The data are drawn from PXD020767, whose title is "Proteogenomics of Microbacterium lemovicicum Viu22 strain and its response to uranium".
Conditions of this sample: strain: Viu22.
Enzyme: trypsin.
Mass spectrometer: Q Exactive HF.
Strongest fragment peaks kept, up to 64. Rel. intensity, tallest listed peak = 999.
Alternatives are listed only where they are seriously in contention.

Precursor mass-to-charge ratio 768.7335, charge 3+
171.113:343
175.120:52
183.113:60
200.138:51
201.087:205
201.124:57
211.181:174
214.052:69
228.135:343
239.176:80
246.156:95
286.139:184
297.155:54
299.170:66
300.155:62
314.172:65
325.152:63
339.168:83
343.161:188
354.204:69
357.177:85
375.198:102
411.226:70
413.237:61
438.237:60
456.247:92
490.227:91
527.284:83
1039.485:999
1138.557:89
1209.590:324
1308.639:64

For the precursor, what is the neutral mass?
The m/z less the proton mass (1.00728), all multiplied by 3, is 2303.179 Da.

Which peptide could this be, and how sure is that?
GLGDLLAEVQVAVPSHLDDEAR 0.99

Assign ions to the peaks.
175.120,y(1)
246.156,y(2)
375.198,y(3)
490.227,y(4)
1039.485,y(9)
1138.557,y(10)
1209.590,y(11)
171.113,b(2)
228.135,b(3)
343.161,b(4)
456.247,b(5)
325.152,b(4)-H2O
438.237,b(5)-H2O
200.138,a(3)
201.087,int. AE
286.139,int. LGD
299.170,int. QVA
300.155,int. AEV
314.172,int. LAE
339.168,int. EVQ-H2O
357.177,int. EVQ
413.237,int. DLLA

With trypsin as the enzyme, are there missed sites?
There are none.

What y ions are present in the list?
y1, y2, y3, y4, y9, y10 and y11.

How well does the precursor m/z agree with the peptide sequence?
Expected m/z 768.7325; deviation +1.3 ppm.

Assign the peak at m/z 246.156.
The identity of the m/z 246.156 peak is y(2): the last 2 residues (AR), charge 1+.